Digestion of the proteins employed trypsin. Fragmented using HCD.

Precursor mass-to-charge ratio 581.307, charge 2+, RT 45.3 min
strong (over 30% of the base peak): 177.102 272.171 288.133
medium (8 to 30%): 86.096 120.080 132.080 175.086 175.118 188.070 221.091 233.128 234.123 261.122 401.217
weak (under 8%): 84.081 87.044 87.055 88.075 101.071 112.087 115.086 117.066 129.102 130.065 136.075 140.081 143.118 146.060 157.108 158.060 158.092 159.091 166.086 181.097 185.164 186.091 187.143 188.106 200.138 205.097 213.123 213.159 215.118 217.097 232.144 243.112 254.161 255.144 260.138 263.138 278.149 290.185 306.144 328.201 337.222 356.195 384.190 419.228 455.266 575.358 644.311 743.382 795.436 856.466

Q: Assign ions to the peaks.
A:
175.118: y1
272.171: y2
644.311: y5
743.382: y6
856.466: y7
205.097: b1
306.144: b2
419.228: b3
157.108: y1-H2O
158.092: y1-NH3
254.161: y2-H2O
255.144: y2-NH3
288.133: b2-H2O
401.217: b3-H2O
177.102: a1
278.149: a2
185.164: internal-LV-CO
213.159: internal-LV
86.096: imm L/I
112.087: imm R-NH3
120.080: imm F
159.091: imm W

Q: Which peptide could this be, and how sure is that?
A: [Carbamidomethyl]-FTLVAWDPR
Posterior probability: 0.90

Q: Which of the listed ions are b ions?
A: b1, b2 and b3.